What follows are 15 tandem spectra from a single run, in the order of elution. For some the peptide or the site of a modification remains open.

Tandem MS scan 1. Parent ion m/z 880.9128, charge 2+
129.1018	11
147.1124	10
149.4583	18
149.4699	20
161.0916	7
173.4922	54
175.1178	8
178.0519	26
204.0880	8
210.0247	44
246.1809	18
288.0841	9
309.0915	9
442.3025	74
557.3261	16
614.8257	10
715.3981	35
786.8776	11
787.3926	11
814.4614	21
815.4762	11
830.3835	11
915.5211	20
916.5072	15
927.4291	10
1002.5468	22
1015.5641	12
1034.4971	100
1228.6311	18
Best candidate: TSN(deam)GDGPESTVSADPVVK
Confidence: 90%
PTMs: deamidation on N3
Intensity explained: 46%
Peak assignments:
- y1-H2O, 129.1018
- y1, 147.1124
- a2, 161.0916
- y2, 246.1809
- internal N(deam)GD, 288.0841
- y4, 442.3025
- y5, 557.3261
- y12++, 614.8257
- y7, 715.3981
- y16++, 786.8776
- y8, 814.4614
- y17++, 830.3835
- y9, 915.5211
- y10, 1002.5468
- y12, 1228.6311

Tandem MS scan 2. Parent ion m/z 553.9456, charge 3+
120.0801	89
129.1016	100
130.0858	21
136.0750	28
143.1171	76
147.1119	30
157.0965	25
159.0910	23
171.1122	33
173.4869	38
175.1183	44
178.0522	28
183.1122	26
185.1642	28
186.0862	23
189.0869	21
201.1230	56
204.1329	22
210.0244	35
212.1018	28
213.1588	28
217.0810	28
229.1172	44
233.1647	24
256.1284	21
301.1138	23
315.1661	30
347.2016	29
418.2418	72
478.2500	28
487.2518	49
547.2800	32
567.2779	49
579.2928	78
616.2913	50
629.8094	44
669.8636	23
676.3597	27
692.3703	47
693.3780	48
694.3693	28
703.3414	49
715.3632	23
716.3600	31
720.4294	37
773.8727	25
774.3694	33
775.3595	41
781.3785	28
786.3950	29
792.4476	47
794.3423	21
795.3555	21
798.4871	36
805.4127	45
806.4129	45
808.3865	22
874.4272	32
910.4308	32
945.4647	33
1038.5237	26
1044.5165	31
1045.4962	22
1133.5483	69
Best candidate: LDANIPEVAVEGPEGK with a sodium ion in place of a proton (+21.982 Da); the site is not settled
Confidence: 90%
Peak assignments:
- y1-H2O, 129.1016
- y1-NH3, 130.0858
- y1, 147.1119
- a2, 201.1230
- y2, 204.1329
- b2, 229.1172
- internal DAN, 301.1138
- y3-H2O, 315.1661
- y5, 487.2518
- y11++, 567.2779
- y6, 616.2913
- y7, 715.3632
- y14++, 716.3600
- y15++, 773.8727
- y15++ M+1, 774.3694
- b7, 775.3595
- y8, 786.3950
- b8, 874.4272
- b9, 945.4647
- b10, 1044.5165
- y11, 1133.5483

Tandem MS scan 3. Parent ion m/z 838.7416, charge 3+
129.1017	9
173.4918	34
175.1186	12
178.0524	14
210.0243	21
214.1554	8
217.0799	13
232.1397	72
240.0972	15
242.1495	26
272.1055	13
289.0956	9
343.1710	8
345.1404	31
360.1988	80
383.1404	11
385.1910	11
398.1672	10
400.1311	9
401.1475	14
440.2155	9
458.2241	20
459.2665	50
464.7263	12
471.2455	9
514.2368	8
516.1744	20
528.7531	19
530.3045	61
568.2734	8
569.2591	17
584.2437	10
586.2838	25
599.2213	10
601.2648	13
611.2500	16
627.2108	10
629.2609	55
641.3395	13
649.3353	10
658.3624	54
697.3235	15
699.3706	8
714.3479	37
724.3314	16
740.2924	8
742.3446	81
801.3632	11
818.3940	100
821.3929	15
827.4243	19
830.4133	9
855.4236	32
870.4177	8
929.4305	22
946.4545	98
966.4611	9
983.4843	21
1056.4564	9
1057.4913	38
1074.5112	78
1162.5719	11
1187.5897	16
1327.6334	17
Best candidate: C(pyrocam)KEDLILQSEQIQQC(cam)QAVQGR
Confidence: 75%
Also possible: another sequence or form (confidence 25%)
Peak assignments:
- y1, 175.1186
- internal LQ-CO, 214.1554
- internal SE, 217.0799
- y2, 232.1397
- internal LQ, 242.1495
- b2, 272.1055
- internal QC(cam), 289.0956
- y3-NH3, 343.1710
- internal QSE, 345.1404
- y3, 360.1988
- b3-H2O, 383.1404
- b3, 401.1475
- internal LQSE, 458.2241
- y4, 459.2665
- internal EDLI, 471.2455
- b4, 516.1744
- y5, 530.3045
- a5, 601.2648
- b5-H2O, 611.2500
- b5, 629.2609
- y6-NH3, 641.3395
- y6, 658.3624
- a6, 714.3479
- b6-H2O, 724.3314
- b6, 742.3446
- y7-NH3, 801.3632
- y7, 818.3940
- y14-H2O++, 821.3929
- b7, 855.4236
- y8-NH3, 929.4305
- y8, 946.4545
- b8-NH3, 966.4611
- b8, 983.4843
- y9-NH3, 1057.4913
- y9, 1074.5112
- y10, 1187.5897
- b11, 1327.6334

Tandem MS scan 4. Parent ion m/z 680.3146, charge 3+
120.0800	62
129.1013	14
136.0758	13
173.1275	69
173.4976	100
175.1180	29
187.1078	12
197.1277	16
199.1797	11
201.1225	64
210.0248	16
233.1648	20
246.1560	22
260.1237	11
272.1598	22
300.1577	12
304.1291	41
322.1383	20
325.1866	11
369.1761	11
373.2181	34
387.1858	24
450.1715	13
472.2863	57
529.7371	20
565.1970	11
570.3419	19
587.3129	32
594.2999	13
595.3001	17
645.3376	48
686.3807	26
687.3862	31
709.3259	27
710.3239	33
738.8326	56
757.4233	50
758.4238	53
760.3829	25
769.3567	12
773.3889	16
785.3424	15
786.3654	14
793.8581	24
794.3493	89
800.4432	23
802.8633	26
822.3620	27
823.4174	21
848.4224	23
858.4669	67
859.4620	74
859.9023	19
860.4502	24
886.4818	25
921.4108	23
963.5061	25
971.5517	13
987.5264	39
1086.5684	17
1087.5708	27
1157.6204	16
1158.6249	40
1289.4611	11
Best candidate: SSFIQGFVDHVKEDC(cam)DR
Confidence: 99%
PTMs: carbamidomethylation on C15
Intensity explained: 26%
Peak assignments:
- imm(F), 120.0800
- y1, 175.1180
- b3-H2O, 304.1291
- b3, 322.1383
- y3, 450.1715
- y8++, 529.7371
- y4, 565.1970
- y11++, 710.3239
- y12++, 738.8326
- b14-H2O++, 786.3654
- y13-H2O++, 793.8581
- y13-NH3++, 794.3493
- y13++, 802.8633
- b8-H2O, 848.4224
- y7, 921.4108

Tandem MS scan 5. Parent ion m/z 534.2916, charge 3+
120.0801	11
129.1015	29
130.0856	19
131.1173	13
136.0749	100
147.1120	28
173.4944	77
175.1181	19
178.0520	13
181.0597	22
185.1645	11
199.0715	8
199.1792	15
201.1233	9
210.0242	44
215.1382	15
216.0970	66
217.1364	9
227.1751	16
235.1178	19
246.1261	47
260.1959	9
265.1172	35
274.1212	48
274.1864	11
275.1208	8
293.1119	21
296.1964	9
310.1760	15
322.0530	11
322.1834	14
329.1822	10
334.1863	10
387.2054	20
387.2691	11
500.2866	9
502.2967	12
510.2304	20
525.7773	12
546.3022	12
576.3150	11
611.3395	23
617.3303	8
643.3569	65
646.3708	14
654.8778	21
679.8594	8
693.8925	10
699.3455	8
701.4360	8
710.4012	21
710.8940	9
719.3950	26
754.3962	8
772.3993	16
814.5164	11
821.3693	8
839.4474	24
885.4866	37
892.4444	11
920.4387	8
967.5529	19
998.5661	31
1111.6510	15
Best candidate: SQLC(cam)ILLEPHVYK isolated at M+1
Confidence: 99%
PTMs: carbamidomethylation on C4
Intensity explained: 39%
Peak assignments:
- y1-H2O, 129.1015
- y1-NH3, 130.0856
- imm(Y), 136.0749
- y1, 147.1120
- b2-NH3, 199.0715
- b2, 216.0970
- y2, 310.1760
- y5++, 322.1834
- b3, 329.1822
- internal PHV, 334.1863
- internal LC(cam)I, 387.2054
- internal LC(cam)IL, 500.2866
- y4, 546.3022
- y5, 643.3569
- y6, 772.3993
- y7, 885.4866
- y8, 998.5661
- y9, 1111.6510

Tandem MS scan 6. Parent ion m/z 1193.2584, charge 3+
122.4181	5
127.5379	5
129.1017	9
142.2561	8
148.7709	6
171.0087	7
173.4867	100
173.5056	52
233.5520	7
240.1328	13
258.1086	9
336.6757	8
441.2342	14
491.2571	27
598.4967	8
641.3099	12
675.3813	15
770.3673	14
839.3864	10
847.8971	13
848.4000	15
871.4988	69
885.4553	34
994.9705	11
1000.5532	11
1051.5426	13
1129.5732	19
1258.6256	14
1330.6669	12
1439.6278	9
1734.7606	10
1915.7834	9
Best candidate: EKPGGPGETVVEQQEEIPTLEAEEEPVALSTGAR isolated at M+1
Confidence: 90%
PTMs: none
Intensity explained: 48%
Peak assignments:
- b2-H2O, 240.1328
- internal EQ, 258.1086
- internal EIPT, 441.2342
- y5, 491.2571
- internal PTLEAE, 641.3099
- y7, 675.3813
- b16-NH3++, 839.3864
- b16++, 847.8971
- b16++ M+1, 848.4000
- y9, 871.4988
- y17++, 885.4553
- b19-NH3++, 994.9705
- b11, 1051.5426
- y12, 1258.6256

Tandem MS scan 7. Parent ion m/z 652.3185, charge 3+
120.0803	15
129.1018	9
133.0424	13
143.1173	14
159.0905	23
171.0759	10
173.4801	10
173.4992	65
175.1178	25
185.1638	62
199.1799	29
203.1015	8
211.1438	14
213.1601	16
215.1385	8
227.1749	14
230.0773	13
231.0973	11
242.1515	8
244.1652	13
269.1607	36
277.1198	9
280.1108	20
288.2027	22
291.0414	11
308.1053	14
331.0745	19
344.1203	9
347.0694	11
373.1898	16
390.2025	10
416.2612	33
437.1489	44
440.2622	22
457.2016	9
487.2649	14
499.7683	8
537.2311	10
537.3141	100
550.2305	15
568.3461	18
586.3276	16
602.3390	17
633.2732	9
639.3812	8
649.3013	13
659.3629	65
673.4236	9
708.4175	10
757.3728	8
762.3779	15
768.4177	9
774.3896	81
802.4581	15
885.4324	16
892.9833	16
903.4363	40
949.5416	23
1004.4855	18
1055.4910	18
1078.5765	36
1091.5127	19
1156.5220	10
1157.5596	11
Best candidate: LVC(cam)FELTSTEDGWQLR isolated at M+1
Confidence: 99%
PTMs: carbamidomethylation on C3
Intensity explained: 43%
Peak assignments:
- imm(F), 120.0803
- imm(C(cam)), 133.0424
- imm(W), 159.0905
- y1, 175.1178
- a2, 185.1638
- b2, 213.1601
- y2, 288.2027
- b3, 373.1898
- internal FEL, 390.2025
- y3, 416.2612
- internal C(cam)FE, 437.1489
- internal C(cam)FEL, 550.2305
- y4, 602.3390
- b5, 649.3013
- y5, 659.3629
- b6, 762.3779
- y6, 774.3896
- y7, 903.4363
- y8, 1004.4855
- y9, 1091.5127

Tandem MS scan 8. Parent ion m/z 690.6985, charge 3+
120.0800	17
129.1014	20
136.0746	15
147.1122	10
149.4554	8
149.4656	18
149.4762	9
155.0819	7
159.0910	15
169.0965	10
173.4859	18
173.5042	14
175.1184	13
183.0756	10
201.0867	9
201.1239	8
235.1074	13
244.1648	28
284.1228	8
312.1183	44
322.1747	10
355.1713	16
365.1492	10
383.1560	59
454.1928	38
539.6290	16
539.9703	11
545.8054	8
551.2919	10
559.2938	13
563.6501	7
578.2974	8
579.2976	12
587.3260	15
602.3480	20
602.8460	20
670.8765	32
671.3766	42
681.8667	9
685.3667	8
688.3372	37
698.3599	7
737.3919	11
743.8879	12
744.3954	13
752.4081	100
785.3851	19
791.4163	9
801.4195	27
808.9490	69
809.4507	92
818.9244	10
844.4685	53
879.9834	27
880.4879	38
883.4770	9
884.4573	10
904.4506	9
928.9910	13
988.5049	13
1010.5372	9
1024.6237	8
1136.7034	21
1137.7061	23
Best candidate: EAE(-h2o)AAIYHLQLFEELRR
Confidence: 80%
Also possible: E(-h2o)AEAAIYHLQLFEELRR (confidence 5%)
The site of the modification is ambiguous.
Peak assignments under the best match:
- imm(F), 120.0800
- imm(Y), 136.0746
- y1, 175.1184
- b2-H2O, 183.0756
- b2, 201.0867
- a3, 284.1228
- b3, 312.1183
- b4-H2O, 365.1492
- b4, 383.1560
- b5, 454.1928
- y8++, 545.8054
- y9++, 602.3480
- y9++ M+1, 602.8460
- y10++, 670.8765
- y10++ M+1, 671.3766
- y5-NH3, 685.3667
- y11-NH3++, 743.8879
- y11-NH3++ M+1, 744.3954
- y11++, 752.4081
- y12++, 808.9490
- y12++ M+1, 809.4507
- y13++, 844.4685
- y14++, 879.9834
- y14++ M+1, 880.4879

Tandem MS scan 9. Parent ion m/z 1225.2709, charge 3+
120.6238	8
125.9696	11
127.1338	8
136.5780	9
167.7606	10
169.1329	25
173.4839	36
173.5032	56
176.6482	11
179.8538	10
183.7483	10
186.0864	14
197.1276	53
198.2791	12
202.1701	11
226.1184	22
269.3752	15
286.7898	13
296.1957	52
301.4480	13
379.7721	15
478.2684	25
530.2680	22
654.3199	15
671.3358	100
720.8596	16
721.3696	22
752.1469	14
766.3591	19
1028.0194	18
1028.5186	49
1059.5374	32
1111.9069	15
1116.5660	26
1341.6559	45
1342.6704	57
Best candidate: GQTEPDPAQDIELELDGQPVVVPQGPPVQC(cam)PSFK isolated at M+2
Confidence: 60%
Also possible: another sequence or form (confidence 40%)
Peak assignments:
- b2, 186.0864
- internal PVV, 296.1957
- y4, 478.2684
- y9++, 530.2680
- y12++, 671.3358
- y13++, 720.8596
- y6, 766.3591
- y9, 1059.5374
- y10, 1116.5660
- y12, 1341.6559
- y12 M+1, 1342.6704

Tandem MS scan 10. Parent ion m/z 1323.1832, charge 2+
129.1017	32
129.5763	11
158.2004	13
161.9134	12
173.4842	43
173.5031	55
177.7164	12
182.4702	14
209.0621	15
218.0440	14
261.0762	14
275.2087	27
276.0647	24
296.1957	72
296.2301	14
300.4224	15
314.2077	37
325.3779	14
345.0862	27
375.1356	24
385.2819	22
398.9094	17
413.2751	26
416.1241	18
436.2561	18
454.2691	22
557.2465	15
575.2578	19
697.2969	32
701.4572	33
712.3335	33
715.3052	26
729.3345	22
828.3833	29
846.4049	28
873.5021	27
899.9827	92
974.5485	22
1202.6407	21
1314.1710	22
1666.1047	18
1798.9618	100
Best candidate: LSLVC(cam)DSAPGPITMDLTGDLEALKK isolated at M+1
Confidence: 90%
PTMs: carbamidomethylation on C5
Intensity explained: 54%
Peak assignments:
- y1-H2O, 129.1017
- y2, 275.2087
- internal C(cam)D, 276.0647
- b3-H2O, 296.1957
- b3, 314.2077
- internal VC(cam)D, 375.1356
- a4, 385.2819
- b4, 413.2751
- y6, 701.4572
- b8-H2O, 828.3833
- b8, 846.4049
- y8, 873.5021
- y17++, 899.9827
- y9, 974.5485
- prec-NH3++, 1314.1710
- y17, 1798.9618

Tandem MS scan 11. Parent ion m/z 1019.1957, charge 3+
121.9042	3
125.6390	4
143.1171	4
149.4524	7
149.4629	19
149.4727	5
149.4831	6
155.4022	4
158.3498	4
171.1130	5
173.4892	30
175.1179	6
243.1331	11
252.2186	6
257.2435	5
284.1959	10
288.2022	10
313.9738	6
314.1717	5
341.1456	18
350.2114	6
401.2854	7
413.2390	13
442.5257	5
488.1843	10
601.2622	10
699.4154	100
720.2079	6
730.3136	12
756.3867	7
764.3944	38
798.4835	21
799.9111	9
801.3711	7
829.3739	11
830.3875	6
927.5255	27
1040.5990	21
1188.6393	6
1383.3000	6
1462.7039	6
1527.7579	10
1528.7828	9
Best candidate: GILEINETSSVLEAAPDQM(ox)IEVPNSIIR isolated at M+1
Confidence: 90%
PTMs: oxidation on M19
Intensity explained: 61%
Peak assignments:
- a2, 143.1171
- b2, 171.1130
- y1, 175.1179
- internal LE, 243.1331
- b3, 284.1959
- y2, 288.2022
- internal LEA, 314.1717
- internal PDQ, 341.1456
- y6++, 350.2114
- y3, 401.2854
- b4, 413.2390
- internal PDQM(ox)I, 601.2622
- y6, 699.4154
- y13++, 764.3944
- y7, 798.4835
- y14++, 799.9111
- y8, 927.5255
- y9, 1040.5990

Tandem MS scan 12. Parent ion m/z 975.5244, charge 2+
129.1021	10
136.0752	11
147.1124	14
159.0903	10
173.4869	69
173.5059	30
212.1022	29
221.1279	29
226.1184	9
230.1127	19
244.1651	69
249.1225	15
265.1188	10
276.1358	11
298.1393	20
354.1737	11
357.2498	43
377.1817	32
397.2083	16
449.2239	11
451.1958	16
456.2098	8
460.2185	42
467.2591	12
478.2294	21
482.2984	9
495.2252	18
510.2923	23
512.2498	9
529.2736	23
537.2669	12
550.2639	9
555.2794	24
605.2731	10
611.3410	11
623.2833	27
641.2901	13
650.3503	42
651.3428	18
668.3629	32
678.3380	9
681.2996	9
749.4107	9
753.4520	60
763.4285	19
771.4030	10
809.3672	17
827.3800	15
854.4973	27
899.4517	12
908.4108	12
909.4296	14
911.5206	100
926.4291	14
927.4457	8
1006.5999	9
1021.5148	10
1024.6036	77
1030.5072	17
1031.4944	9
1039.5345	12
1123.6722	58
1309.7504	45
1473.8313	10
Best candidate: TFQTYWVLGTPQ(deam)AVLPK
Confidence: 95%
PTMs: deamidation on Q12
Intensity explained: 64%
Peak assignments:
- y1-H2O, 129.1021
- imm(Y), 136.0752
- y1, 147.1124
- imm(W), 159.0903
- internal QT-H2O, 212.1022
- a2, 221.1279
- internal QT, 230.1127
- y2, 244.1651
- b2, 249.1225
- internal TY, 265.1188
- internal FQ, 276.1358
- internal PQ(deam)A, 298.1393
- y3, 357.2498
- b3, 377.1817
- internal PQ(deam)AV, 397.2083
- internal TYW, 451.1958
- b4-H2O, 460.2185
- b4, 478.2294
- internal PQ(deam)AVL, 510.2923
- internal TYWV, 550.2639
- b5-H2O, 623.2833
- b5, 641.2901
- y7, 753.4520
- b6-H2O, 809.3672
- b6, 827.3800
- y8, 854.4973
- y9, 911.5206
- y10-H2O, 1006.5999
- b8-H2O, 1021.5148
- y10, 1024.6036
- b8, 1039.5345
- y11, 1123.6722
- y12, 1309.7504

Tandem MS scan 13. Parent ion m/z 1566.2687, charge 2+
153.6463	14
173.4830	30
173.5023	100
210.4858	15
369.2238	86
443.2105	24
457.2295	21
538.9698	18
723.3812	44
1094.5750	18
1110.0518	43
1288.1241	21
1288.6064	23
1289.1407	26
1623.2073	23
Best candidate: LDLDVPDSGPPVFAPLSDISEDQPQEPPR isolated at M+1
Confidence: 60%
Also possible: another sequence or form (confidence 40%)
Peak assignments:
- y3, 369.2238
- internal DLDV, 443.2105
- b4, 457.2295
- y6, 723.3812
- y20++, 1110.0518
- y24++, 1288.1241

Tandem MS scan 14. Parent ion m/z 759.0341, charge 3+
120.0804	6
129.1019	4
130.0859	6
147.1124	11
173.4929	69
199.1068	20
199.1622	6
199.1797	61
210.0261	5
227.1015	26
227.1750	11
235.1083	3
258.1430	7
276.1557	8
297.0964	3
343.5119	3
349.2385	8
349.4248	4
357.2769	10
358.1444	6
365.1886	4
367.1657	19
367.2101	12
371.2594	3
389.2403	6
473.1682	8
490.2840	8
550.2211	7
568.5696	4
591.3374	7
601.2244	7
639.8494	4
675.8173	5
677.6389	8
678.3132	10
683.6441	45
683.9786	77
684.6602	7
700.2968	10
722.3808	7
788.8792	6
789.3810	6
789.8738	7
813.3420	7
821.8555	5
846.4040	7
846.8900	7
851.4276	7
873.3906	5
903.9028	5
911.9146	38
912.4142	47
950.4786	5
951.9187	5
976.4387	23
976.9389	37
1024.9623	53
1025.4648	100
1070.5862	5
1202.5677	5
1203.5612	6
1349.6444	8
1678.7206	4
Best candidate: LIPEMDQVFTEVEMTTLEK, carrying a sodium ion in place of a proton (+21.982 Da) at an undetermined site
Confidence: 90%
Peak assignments:
- imm(F), 120.0804
- y1-H2O, 129.1019
- y1-NH3, 130.0859
- y1, 147.1124
- a2, 199.1797
- b2, 227.1750
- y2-H2O, 258.1430
- y2, 276.1557
- internal PEM, 358.1444
- y3, 389.2403
- internal PEMD, 473.1682
- y4, 490.2840
- y5, 591.3374
- y17+++, 683.6441
- y17+++ M+1, 683.9786
- internal PEMDQV, 700.2968
- y6, 722.3808
- y13++, 788.8792
- y13++ M+1, 789.3810
- y14++, 846.4040
- y7, 851.4276
- y15++, 911.9146
- y15++ M+1, 912.4142
- y8, 950.4786
- y16++, 976.4387
- y16++ M+1, 976.9389
- y17++, 1024.9623
- y17++ M+1, 1025.4648
- y10, 1202.5677
- y10 M+1, 1203.5612
- y11, 1349.6444

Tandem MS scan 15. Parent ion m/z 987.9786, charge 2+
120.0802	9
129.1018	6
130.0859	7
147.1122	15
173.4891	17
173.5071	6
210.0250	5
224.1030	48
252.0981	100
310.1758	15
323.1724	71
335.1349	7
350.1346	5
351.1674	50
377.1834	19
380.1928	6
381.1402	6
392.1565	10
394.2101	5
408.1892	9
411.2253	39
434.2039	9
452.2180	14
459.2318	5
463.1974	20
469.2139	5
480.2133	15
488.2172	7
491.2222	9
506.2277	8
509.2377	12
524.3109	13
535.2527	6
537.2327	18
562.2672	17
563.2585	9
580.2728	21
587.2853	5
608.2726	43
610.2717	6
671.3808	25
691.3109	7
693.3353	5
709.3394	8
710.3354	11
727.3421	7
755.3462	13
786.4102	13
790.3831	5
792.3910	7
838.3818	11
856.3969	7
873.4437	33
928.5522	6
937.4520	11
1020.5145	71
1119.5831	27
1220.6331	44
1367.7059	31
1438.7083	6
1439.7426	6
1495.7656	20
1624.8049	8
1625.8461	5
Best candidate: N(-nh3)GPVEGAFTVFSDFLTYK
Confidence: 70%
Also possible: another sequence or form (confidence 30%)
Peak assignments:
- imm(F), 120.0802
- y1-H2O, 129.1018
- y1-NH3, 130.0859
- y1, 147.1122
- a3, 224.1030
- b3, 252.0981
- y2, 310.1758
- a4, 323.1724
- b4, 351.1674
- internal GAFT, 377.1834
- y3, 411.2253
- a5, 452.2180
- b5, 480.2133
- a6, 509.2377
- y4, 524.3109
- b6, 537.2327
- b7, 608.2726
- y5, 671.3808
- a8, 727.3421
- b8, 755.3462
- y6, 786.4102
- b9-H2O, 838.3818
- b9, 856.3969
- y7, 873.4437
- b10-H2O, 937.4520
- y8, 1020.5145
- y9, 1119.5831
- y10, 1220.6331
- y11, 1367.7059
- y12, 1438.7083
- y13, 1495.7656
- y14, 1624.8049

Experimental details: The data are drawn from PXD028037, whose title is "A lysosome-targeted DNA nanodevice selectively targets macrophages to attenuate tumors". Organism: Mus musculus. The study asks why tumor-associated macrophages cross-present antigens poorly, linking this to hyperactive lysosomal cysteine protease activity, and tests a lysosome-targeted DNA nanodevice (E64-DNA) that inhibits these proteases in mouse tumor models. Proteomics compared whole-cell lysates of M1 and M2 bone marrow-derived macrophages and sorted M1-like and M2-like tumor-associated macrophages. Digestion was done with trypsin. Fragment spectra were generated by HCD and measured on Orbitrap Fusion Lumos.